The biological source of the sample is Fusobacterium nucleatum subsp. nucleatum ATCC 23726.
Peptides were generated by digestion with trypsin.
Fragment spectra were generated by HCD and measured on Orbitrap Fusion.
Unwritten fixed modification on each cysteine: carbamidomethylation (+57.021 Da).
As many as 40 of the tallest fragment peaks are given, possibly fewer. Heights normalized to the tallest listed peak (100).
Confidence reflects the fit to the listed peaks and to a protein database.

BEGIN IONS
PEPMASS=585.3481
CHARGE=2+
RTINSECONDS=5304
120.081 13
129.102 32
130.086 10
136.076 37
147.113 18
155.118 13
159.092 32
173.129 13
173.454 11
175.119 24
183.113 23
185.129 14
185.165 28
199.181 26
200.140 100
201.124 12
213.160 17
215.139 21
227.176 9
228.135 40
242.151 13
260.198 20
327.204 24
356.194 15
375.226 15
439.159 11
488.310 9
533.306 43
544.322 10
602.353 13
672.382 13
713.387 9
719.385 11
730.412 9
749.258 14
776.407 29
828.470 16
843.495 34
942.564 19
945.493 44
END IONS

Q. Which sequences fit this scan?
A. NLVLQNIDLK [99%]

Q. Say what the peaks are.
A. 129.102 = y1-H2O, 130.086 = y1-NH3, 147.113 = y1, 200.140 = a2, 228.135 = b2, 260.198 = y2, 327.204 = b3, 356.194 = int LQN, 375.226 = y3, 488.310 = y4, 602.353 = y5, 713.387 = y6-NH3, 730.412 = y6, 843.495 = y7, 942.564 = y8
Likely also present: GDHEM[+15.9949]YLLGWGTVTR/3 at m/z 584.28, with 175.119 = y1, 439.159 = b4, 533.306 = y5, 719.385 = y6, 749.258 = b6, 776.407 = y7